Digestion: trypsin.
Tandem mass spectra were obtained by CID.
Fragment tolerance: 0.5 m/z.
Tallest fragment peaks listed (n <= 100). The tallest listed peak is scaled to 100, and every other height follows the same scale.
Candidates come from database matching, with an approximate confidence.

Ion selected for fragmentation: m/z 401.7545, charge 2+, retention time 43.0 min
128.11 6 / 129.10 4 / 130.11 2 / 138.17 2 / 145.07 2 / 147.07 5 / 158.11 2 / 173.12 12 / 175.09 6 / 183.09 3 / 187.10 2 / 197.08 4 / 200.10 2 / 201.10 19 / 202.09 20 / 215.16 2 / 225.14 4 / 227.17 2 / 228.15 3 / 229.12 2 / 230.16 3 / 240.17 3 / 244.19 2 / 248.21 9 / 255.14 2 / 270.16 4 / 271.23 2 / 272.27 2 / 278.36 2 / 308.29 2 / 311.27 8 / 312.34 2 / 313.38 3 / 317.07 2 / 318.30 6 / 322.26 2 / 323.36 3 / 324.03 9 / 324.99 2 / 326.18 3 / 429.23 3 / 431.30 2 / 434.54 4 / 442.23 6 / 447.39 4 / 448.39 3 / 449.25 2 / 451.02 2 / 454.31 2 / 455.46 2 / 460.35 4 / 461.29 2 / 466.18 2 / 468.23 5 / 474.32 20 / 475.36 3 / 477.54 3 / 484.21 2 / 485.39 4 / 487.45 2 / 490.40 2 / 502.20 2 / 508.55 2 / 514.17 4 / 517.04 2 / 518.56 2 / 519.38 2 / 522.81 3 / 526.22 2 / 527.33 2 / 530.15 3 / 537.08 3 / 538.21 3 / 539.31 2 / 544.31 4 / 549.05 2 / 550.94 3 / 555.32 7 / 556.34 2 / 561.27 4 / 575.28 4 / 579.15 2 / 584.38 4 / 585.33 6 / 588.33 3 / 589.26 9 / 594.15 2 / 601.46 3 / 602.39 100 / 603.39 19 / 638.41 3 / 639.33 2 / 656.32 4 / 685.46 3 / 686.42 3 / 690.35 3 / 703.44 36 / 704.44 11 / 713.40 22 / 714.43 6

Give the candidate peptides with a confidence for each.
VTQILTK
Certainty: 99%

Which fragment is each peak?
{"147.07": "y1", "248.21": "y2", "474.32": "y4", "602.39": "y5", "703.44": "y6", "201.10": "b2", "442.23": "b4", "555.32": "b5", "656.32": "b6", "230.16": "y2-H2O", "584.38": "y5-H2O", "585.33": "y5-NH3", "685.46": "y6-H2O", "183.09": "b2-H2O", "311.27": "b3-H2O", "638.41": "b6-H2O", "173.12": "a2", "475.36": "y4 13C", "556.34": "b5 13C", "603.39": "y5 13C", "704.44": "y6 13C"}

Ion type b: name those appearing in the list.
b2, b4, b5 and b6.

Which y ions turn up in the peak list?
y1, y2, y4, y5 and y6.

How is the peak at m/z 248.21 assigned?
What appears at m/z 248.21 is y2, namely the last 2 residues (TK), charge 1+.